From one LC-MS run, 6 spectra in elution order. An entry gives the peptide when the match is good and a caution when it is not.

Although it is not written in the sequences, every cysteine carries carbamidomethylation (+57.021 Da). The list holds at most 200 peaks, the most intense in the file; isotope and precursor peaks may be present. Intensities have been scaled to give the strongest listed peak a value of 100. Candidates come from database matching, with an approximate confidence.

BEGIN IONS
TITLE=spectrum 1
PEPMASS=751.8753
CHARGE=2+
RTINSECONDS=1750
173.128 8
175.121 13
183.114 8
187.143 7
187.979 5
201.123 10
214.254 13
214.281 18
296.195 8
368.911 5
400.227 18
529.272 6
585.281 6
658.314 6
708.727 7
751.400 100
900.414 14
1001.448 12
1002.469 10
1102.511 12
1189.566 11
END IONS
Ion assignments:
175.121  y1+ +R
400.227  y4+ +PAG
529.272  y5+ +E
658.314  y6+ +Q(+0.98)
900.414  y9+ +GNA
1102.511  y11+ +TT
201.123  b2+ +VT
183.114  b2-H2O+
296.195  b3-H2O+
173.128  a2+
Match: VTLSTTGNAQ(+0.98)EPAGR
Confidence in the match: very high
Modified residues: deamidation on Q10; Formula: C61H103N19O25; Theoretical neutral mass: 1501.7373 Da; Precursor error: -0.8 ppm; Taxon: Mycobacterium tuberculosis; Residues the ladder does not order: V1-T2, L3-S4, G7-A9, P12-G14

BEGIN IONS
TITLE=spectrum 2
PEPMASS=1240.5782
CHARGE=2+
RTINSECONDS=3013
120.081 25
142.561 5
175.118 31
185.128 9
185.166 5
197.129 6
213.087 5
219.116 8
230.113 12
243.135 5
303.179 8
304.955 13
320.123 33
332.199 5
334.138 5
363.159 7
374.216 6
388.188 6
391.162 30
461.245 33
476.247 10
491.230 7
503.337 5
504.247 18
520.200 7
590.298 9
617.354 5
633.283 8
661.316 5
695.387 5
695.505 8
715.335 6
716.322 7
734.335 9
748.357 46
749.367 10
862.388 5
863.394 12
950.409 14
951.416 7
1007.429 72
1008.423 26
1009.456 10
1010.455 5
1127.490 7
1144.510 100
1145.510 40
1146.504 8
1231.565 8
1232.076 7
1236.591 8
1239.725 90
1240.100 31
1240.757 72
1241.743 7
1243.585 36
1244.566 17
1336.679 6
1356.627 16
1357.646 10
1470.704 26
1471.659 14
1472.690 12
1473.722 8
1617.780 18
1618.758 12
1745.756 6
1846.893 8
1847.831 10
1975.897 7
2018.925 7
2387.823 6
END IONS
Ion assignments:
175.118  y1+ +R
303.179  y2+ +Q
374.216  y3+ +A
461.245  y4+ +S
590.298  y5+ +E
661.316  y6+ +A
748.357  y7+ +S
863.394  y8+ +D
950.409  y9+ +S
1007.429  y10+ +G
1144.510  y11+ +H
1243.585  y12+ +V
1356.627  y13+ +L
1470.704  y14+ +N
1617.780  y15+ +F
1846.893  y17+ +TQ
1975.897  y18+ +E
320.123  b3+ +GDF
391.162  b4+ +A
504.247  b5+ +L
633.283  b6+ +E
734.335  b7+ +T
862.388  b8+ +Q
1009.456  b9+ +F
1236.591  b11+ +NL
1472.690  b13+ +VH
2018.925  b19+
1127.490  y11-NH3+
716.322  b7-H2O+
476.247  a5+
1231.565  precursor-NH3++
185.128  internal AL
230.113  internal TQ
243.135  internal LE
332.199  internal FAL
334.138  internal DFA
120.081  imm. F
749.367  y7+ M+1
951.416  y9+ M+1
1010.455  b9+ M+1
1145.510  y11+ M+1
1146.504  y11+ M+2
1232.076  precursor-NH3++ M+1
Match: GDFALETQFNLVHGSDSAESAQR picked at isotope +1
Confidence in the match: very high
Modified residues: none; Formula: C105H159N31O39; Theoretical neutral mass: 2478.1411 Da; Taxon: Mycobacterium tuberculosis; Residues the ladder does not order: G1-F3

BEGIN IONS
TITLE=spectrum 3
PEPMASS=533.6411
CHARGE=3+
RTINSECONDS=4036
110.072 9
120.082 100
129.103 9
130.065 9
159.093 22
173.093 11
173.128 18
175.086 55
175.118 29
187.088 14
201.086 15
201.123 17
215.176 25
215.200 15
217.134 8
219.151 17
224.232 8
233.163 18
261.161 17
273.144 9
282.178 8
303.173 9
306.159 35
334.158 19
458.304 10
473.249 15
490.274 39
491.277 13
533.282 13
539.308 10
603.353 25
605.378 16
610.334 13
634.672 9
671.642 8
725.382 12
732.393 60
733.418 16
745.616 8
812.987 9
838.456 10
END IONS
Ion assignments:
175.118  y1+ +R
303.173  y2+ +Q
539.308  y4+ +HV
610.334  y5+ +A
725.382  y6+ +D
838.456  y7+ +L
282.178  b3-H2O+
110.072  imm. H
120.082  imm. F
Match: VSIFLSILDAHVQR picked at isotope +1
Confidence in the match: high
Modified residues: none; Formula: C73H120N20O20; Theoretical neutral mass: 1596.8988 Da; Taxon: Mycobacterium tuberculosis; Residues the ladder does not order: V1-I7, H11-V12

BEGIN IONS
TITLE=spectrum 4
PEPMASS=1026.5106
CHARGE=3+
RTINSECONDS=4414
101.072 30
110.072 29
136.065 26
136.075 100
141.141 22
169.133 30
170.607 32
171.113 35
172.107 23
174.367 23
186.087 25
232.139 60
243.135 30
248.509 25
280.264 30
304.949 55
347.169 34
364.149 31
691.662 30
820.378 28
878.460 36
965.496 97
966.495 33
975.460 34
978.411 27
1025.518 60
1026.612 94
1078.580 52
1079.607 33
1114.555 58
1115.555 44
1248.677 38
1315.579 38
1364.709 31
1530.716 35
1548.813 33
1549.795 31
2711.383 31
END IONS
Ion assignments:
878.460  y7+
965.496  y8+ +S
1078.580  y9+ +I
1248.677  y11+ +GL
1548.813  y14+ +GQD
1315.579  b12+
186.087  internal GAG
110.072  imm. H
136.075  imm. Y
966.495  y8+ M+1
Match: EAHYHGAGTVEYLVGQDGLISFLEVNTR picked at isotope +2
Confidence in the match: low

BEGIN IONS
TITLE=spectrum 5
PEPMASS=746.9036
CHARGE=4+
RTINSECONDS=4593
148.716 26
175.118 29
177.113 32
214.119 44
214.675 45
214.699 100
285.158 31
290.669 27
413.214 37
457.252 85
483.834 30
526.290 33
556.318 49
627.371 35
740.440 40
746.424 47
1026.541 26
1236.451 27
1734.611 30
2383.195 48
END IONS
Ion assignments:
175.118  y1+ +R
457.252  y4+ +PQG
556.318  y5+ +V
740.440  y7+ +IA
214.119  b3+ +AAA
285.158  b4+ +A
413.214  b6+ +AG
526.290  b7+ +I
Match: AAAAAGIPFSLSTLATCAIEDLVIAVPQGR picked at isotope +1
Confidence in the match: high
Modified residues: only the fixed ones; Formula: C132H219N35O41S; Theoretical neutral mass: 2982.5848 Da; Taxon: Mycobacterium tuberculosis; Residues the ladder does not order: A5-G6, P8-V23, I24-A25, P27-G29

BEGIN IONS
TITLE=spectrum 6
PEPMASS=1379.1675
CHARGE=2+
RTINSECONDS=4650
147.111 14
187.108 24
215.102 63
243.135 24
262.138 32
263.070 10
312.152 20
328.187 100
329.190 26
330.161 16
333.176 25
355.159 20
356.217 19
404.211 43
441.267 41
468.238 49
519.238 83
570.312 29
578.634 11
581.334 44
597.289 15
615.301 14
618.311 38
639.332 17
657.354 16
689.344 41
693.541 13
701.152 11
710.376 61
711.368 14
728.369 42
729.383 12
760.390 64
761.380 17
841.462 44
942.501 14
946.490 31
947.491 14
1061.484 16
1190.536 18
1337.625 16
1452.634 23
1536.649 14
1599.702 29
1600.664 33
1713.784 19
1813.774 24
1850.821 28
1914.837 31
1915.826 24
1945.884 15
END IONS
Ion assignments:
147.111  y1+ +K
262.138  y2+ +D
333.176  y3+ +A
404.211  y4+ +A
519.238  y5+ +D
618.311  y6+ +V
689.344  y7+ +A
760.390  y8+ +A
946.490  y10+ +SV
1190.536  y12+ +ED
1337.625  y13+ +F
1452.634  y14+ +D
1599.702  y15+ +M(+15.99)
1813.774  y17+ +TI
1914.837  y18+ +T
215.102  b2+ +DV
328.187  b3+ +I
441.267  b4+ +L
570.312  b5+ +E
657.354  b6+ +S
728.369  b7+ +A
841.462  b8+ +I
942.501  b9+ +T
639.332  b6-H2O+
710.376  b7-H2O+
187.108  a2+
243.135  internal LE
263.070  internal M(+15.99)D
356.217  internal ILE
329.190  b3+ M+1
947.491  y10+ M+1
1915.826  y18+ M+1
Match: DVILESAITTIM(+15.99)DFEDSVAAVDAADK picked at isotope +2
Confidence in the match: very high
Modified residues: oxidation on M12; Formula: C118H191N27O46S; Theoretical neutral mass: 2754.3157 Da; Taxon: Mycobacterium tuberculosis; Residues the ladder does not order: D1-V2, T10-I11, E15-D16, S17-V18

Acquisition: Material from Mycobacterium tuberculosis was analysed. Recorded for this sample: material: cells; medium: Middlebrook 7H9 with OADC; extract: whole-cell lysate, in-gel trypsin digest. The protease here was trypsin. The instrument in this experiment was Q Exactive.